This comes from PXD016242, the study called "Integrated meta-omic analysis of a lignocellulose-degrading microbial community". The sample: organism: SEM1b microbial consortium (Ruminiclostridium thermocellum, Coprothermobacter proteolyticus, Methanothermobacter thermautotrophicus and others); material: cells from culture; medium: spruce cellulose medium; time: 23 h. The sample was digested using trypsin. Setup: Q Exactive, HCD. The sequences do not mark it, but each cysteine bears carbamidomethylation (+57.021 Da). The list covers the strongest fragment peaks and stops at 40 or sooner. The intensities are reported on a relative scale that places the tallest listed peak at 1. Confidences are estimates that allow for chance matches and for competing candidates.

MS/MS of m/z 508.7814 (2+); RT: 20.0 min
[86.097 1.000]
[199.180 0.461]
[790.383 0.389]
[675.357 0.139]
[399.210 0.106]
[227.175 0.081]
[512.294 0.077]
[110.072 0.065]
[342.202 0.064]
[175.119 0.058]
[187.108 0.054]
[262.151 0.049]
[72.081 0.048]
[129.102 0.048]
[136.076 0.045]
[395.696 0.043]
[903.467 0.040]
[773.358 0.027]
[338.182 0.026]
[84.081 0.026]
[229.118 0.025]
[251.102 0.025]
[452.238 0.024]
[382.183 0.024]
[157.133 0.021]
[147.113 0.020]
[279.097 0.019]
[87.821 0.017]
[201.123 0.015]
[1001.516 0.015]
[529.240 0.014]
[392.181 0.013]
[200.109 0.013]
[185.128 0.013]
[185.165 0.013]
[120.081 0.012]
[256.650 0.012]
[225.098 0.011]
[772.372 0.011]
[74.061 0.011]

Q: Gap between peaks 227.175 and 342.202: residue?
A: Observed difference: 115.027. Matching residue: aspartate (D). Residue mass: 115.027.

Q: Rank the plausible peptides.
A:
1) LIDYIHSR - almost certain, 99%

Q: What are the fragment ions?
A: 175.119 (y(1)), 262.151 (y(2)), 399.210 (y(3)), 512.294 (y(4)), 256.650 (y(4)++), 675.357 (y(5)), 338.182 (y(5)++), 790.383 (y(6)), 395.696 (y(6)++), 903.467 (y(7)), 452.238 (y(7)++), 227.175 (b(2)), 342.202 (b(3)), 382.183 (y(3)-NH3), 772.372 (y(6)-H2O), 773.358 (y(6)-NH3), 199.180 (a(2)), 201.123 (int. ID-CO), 225.098 (int. HS), 229.118 (int. ID), 251.102 (int. DY-CO), 279.097 (int. DY), 392.181 (int. IDY), 529.240 (int. DYIH), 86.097 (immonium L/I), 110.072 (immonium H), 136.076 (immonium Y)

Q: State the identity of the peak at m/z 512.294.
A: m/z: 512.294 | Ion: y(4) | Description: the last 4 residues (IHSR), charge 1+

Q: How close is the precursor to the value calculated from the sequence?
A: That is an error of +3.1 ppm, since the calculated m/z is 508.7798.

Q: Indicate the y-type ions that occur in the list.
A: y1, y2, y3, y4, y5, y6 and y7.